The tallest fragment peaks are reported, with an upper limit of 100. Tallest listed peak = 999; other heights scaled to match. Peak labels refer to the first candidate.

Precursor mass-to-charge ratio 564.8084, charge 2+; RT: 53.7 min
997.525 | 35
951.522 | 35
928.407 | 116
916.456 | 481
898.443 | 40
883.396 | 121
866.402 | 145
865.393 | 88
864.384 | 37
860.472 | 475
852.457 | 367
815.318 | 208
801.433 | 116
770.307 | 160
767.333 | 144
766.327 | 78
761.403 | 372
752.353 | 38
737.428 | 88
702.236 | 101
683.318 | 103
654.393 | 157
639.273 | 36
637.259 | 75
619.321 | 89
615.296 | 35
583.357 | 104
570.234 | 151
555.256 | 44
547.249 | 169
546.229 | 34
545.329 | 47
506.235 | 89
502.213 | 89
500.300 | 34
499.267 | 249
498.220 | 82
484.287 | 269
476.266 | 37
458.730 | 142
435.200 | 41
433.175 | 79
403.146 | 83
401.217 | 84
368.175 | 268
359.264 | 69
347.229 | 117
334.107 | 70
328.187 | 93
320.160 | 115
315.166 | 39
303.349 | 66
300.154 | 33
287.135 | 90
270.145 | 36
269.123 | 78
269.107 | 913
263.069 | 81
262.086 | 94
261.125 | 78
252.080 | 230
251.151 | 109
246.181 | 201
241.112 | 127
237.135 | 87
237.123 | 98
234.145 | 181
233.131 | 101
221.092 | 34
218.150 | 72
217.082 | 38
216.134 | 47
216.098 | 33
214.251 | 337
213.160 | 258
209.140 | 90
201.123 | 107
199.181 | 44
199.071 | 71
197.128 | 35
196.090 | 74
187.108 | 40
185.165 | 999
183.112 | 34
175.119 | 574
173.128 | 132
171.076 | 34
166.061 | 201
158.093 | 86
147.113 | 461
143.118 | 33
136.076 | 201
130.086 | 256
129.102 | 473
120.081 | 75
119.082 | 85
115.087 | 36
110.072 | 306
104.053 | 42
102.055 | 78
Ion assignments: 147.113: y1 +K, 234.145: y2 +S, 347.229: y3 +I, 484.287: y4 +H, 583.357: y5 +V, 654.393: y6 +A, 801.433: y7 +M(ox), 401.217: y7²⁺, 916.456: y8 +D, 458.730: y8²⁺, 213.160: b2 +LV, 328.187: b3 +D, 129.102: y1-H2O, 130.086: y1-NH3, 216.134: y2-H2O, 737.428: y7-CH4SO, 852.457: y8-CH4SO, 898.443: y8-H2O, 951.522: y9-CH4SO, 185.165: a2, 334.107: internal-DM(ox)A, 433.175: internal-VDM(ox)A, 104.053: M immonium, 110.072: H immonium
Match: LVDM(ox)AVHISK
Est. probability: 0.99
Competing matches: -
PTMs: oxidation on M4
Chemical formula: C49H85N13O15S
Theoretical neutral mass: 1127.6009 Da
Error: +1.2 ppm
Bonds covered: 8 of 9
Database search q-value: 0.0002
Order taken from the database: L1-V2

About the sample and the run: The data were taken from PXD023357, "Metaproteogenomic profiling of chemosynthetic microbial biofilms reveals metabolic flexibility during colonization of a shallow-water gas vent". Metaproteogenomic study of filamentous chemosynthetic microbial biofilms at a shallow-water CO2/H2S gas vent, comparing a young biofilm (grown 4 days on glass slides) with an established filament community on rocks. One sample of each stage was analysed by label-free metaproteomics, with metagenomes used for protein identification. Recorded for this sample: organism: microbial mat metagenome (Epsilon- and Gammaproteobacteria); material: filamentous microbial biofilm; setting: shallow-water marine gas vent, about 3 m depth; extract: total protein, Laemmli buffer and urea, in-gel trypsin digest; method: label-free nanoLC-MS/MS, C18, Q Exactive HF, data-dependent acquisition. Protease used: trypsin.